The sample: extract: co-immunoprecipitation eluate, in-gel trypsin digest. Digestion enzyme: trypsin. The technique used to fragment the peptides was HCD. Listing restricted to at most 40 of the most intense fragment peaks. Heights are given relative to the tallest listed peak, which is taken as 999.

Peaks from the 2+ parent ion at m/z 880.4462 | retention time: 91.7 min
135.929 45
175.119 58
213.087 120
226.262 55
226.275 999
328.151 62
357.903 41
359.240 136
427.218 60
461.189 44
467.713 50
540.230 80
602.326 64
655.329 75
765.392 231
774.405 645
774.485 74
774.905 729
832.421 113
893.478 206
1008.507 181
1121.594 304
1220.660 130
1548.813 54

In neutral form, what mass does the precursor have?
The expression (m/z − 1.00728) × 2 evaluates to 1758.878 Da.

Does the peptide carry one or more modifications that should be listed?
No, nothing to report.

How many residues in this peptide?
Length: 16 residues.

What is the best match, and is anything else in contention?
PDPTEVLDKYGADALR 99%

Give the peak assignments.
175.119	y1
213.087	b2
328.151	int. PTE
359.240	y3
427.218	int. PTEV
540.230	b5
602.326	y6
655.329	int. PTEVLD
765.392	y7
774.405	y14++
774.905	y14++ iso1
893.478	y8
1008.507	y9
1121.594	y10
1220.660	y11

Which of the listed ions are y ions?
y1, y3, y6, y7, y8, y9, y10, y11 and y14.

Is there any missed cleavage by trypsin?
1 missed, following K9.

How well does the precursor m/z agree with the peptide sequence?
The theoretical value, m/z 880.4467, yields a relative error of -0.6 ppm.

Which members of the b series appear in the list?
b2 and b5.